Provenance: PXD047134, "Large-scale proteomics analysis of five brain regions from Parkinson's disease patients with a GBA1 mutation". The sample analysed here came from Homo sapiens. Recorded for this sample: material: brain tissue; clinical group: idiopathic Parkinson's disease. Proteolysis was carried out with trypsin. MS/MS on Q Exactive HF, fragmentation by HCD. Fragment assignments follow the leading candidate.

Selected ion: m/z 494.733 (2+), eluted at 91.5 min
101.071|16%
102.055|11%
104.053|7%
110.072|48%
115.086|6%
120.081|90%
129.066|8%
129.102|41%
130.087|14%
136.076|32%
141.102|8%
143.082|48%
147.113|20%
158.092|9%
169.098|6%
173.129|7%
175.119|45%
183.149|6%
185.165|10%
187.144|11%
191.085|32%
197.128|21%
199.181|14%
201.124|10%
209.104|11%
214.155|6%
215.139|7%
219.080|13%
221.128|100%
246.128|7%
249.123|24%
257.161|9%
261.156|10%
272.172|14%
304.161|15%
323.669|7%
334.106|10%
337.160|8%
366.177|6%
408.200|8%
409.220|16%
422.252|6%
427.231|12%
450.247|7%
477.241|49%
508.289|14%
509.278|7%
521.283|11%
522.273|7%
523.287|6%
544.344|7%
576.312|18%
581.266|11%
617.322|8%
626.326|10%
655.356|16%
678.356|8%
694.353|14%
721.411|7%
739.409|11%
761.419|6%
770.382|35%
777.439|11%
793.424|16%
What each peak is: M immonium = 104.053, F immonium = 120.081, Y immonium = 136.076, y1-NH3 = 158.092, y1 = 175.119, a2 = 191.085, b2 = 219.080, b3 = 334.106, y3 = 409.220, y4 = 508.289, y5 = 655.356, y6 = 770.382
Candidates:
1. SMDFVAYR | high
Formula: C44H65N11O13S
Explained intensity: 29%
Backbone bonds with an ion: 5 of 7
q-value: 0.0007
Protein: Cytochrome c1, heme protein, mitochondrial (CYC1, P08574)
Protein's organism: Homo sapiens
Termini: one end was not made by the enzyme
Order taken from the database: S1-M2, A6-Y7